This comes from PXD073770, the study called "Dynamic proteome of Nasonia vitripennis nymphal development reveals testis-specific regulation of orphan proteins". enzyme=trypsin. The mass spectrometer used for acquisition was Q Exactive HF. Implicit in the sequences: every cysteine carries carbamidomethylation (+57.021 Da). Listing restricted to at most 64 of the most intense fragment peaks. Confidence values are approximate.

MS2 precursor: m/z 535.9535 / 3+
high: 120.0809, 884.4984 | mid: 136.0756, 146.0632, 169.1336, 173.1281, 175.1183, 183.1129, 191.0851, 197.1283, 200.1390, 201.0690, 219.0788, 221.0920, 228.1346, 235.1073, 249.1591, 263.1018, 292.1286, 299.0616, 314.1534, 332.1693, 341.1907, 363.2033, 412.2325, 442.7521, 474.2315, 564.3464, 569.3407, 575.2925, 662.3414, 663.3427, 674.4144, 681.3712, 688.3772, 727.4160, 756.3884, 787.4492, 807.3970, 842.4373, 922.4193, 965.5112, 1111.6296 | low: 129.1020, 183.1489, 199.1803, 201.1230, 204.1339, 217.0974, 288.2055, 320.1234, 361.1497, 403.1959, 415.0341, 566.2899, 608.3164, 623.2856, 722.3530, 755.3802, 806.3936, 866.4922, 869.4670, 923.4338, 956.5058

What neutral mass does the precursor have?
1604.839 Da = 3 × (m/z − 1.00728).

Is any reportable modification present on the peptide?
No.

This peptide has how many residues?
Residues: 15.

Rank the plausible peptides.
MSLYGAVPVLYAHGK
Match confidence: 99%

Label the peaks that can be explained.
{"204.1339": "y_2 +GK", "341.1907": "y_3 +H", "412.2325": "y_4 +A", "575.2925": "y_5 +Y", "688.3772": "y_6 +L", "787.4492": "y_7 +V", "884.4984": "y_8 +P", "442.7521": "y_8++", "1111.6296": "y_11 +GAV", "219.0788": "b_2 +MS", "623.2856": "b_6", "722.3530": "b_7 +V", "129.1020": "y_1-H2O", "201.0690": "b_2-H2O", "314.1534": "b_3-H2O", "191.0851": "a_2", "228.1346": "int GAV", "292.1286": "int YGA", "681.3712": "int PVLYAH", "136.0756": "imm(Y)"}